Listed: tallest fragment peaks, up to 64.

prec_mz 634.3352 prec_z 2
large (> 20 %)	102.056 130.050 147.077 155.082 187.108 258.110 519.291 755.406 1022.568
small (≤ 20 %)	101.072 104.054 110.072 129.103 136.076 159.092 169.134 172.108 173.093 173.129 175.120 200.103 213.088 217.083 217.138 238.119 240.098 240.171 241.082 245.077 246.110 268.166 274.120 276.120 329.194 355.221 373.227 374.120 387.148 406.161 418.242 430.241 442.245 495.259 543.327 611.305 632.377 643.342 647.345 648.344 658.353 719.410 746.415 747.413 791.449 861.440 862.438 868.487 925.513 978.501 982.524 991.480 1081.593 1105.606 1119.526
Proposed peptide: SGTPGLPDLTPGR
How sure: almost certain
Precursor error: -0.8 ppm; Intensity explained: 28%; Bonds covered: 9 of 12; Protein: N-substituted formamide deformylase (nfdA, A0ABY3YWW7); Protein positions: 513-525; Taxon: Streptomyces rimosus; Order taken from the database: S1-T3, P11-G12
Interpreted peaks: {"y1": 175.120, "b3": 246.110, "internal PGL": 268.166, "y3": 329.194, "y4": 430.241, "b6-H2O": 495.259, "y5": 543.327, "y6": 658.353, "y7": 755.406, "y8": 868.487, "y9": 925.513, "y10": 1022.568, "y11-H2O": 1105.606}

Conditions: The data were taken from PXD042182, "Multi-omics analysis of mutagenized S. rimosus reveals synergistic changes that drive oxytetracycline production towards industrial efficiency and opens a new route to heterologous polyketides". Sample organism: Streptomyces rimosus subsp. rimosus. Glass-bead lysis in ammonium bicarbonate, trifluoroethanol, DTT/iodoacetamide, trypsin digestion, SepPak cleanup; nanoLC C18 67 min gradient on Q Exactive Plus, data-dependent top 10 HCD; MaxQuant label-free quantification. Conditions of this sample: material: cells. Digestion of the proteins employed trypsin. Note that fragments of known charge are reported as if singly charged.